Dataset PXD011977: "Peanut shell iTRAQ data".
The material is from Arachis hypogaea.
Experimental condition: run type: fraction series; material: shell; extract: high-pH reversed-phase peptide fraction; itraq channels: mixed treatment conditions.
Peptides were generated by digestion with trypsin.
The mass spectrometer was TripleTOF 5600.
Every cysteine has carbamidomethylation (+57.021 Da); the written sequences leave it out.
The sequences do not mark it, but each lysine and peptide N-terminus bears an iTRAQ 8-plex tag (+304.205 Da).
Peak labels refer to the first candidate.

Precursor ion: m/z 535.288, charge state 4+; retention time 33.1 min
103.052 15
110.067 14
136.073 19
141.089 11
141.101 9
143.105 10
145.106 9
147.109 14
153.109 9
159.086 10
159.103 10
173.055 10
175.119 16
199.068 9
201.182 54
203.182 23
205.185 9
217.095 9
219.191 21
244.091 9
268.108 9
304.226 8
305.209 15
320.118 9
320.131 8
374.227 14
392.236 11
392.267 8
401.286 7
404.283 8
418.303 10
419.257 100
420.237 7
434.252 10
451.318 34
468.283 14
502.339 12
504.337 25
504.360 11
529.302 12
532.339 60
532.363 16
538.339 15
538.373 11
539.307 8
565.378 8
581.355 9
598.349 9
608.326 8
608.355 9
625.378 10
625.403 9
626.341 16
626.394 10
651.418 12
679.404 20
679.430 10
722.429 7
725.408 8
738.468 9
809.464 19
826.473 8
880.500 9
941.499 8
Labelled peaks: 419.257 -> b1, 532.339 -> b2, 451.318 -> y1, 504.337 -> a2, 679.404 -> b3, 809.464 -> b4-NH3, 305.209 -> cleaved tag, 651.418 -> a3, 434.252 -> y5 2+, 625.378 -> y3, 244.091 -> int DGA, 738.468 -> y4, 608.355 -> y3-NH3, 826.473 -> b4, 941.499 -> b5
Sequences that fit:
  NLFFDGADSELSSK: confident, 99%
PTMs: only the fixed ones
Calculated monoisotopic mass: 2137.1153 Da
Measured neutral mass: 2137.123 Da
Stretches of unproven order: G6-S9